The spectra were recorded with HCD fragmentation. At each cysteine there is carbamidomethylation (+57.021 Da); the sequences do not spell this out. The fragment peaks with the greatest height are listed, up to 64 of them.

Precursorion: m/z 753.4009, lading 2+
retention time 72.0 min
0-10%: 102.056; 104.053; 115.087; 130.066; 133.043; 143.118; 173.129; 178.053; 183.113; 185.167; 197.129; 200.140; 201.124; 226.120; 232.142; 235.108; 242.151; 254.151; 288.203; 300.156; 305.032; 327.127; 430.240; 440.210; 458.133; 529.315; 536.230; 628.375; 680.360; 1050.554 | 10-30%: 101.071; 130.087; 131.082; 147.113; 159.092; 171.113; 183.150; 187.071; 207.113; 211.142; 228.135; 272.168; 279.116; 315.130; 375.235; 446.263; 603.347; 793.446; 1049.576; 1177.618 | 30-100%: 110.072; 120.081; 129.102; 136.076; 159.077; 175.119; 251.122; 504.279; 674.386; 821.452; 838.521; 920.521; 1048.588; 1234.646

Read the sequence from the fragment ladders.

The 2+ precursor at m/z 753.4009 corresponds to a neutral mass of 1504.787 Da.

y series from the C-terminal end, starting value H2O + H+ (19.018):
y1 175.119: +156.101 = R
y2 288.203: +113.084 = L/I
y3 375.235: +87.032 = S
y4 504.279: +129.044 = E
y5 603.347: +99.068 = V
y6 674.386: +71.039 = A
y7 821.452: +147.066 = F
y8 920.521: +99.069 = V
y9 1048.588: +128.067 = Q
y10 1177.618: +129.030 = E
y11 1234.646: +57.028 = G
How far from the last y ion to MH+? 271.15 = a stretch of undetermined residues

Sequence with mass gaps: <gap 271.15>GEQVFAVESLR. Leu and Ile weigh the same, so both are written L.

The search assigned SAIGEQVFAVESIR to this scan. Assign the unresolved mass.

271.15 Da is SAI, whose residues add up to 271.153.
Total: 1504.789 Da calculated, 1504.787 Da from the precursor.

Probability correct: 0.99
Annotation: y_1+ 175.119, y_2+ 288.203, y_3+ 375.235, y_4+ 504.279, y_5+ 603.347, y_6+ 674.386, y_7+ 821.452, y_8+ 920.521, y_9+ 1048.588, y_10+ 1177.618, y_11+ 1234.646, b_2+ 159.077, b_3-H2O+ 254.151, b_5-H2O+ 440.210, a_2+ 131.082, IG-CO internal 143.118, IG internal 171.113, SI-CO internal 173.129, SI-H2O internal 183.113, GE internal 187.071, QV-CO internal 200.140, SI internal 201.124, QV internal 228.135, AIG internal 242.151, IGE internal 300.156, GEQ internal 315.130, imm. Q 101.071, imm. E 102.056, imm. F 120.081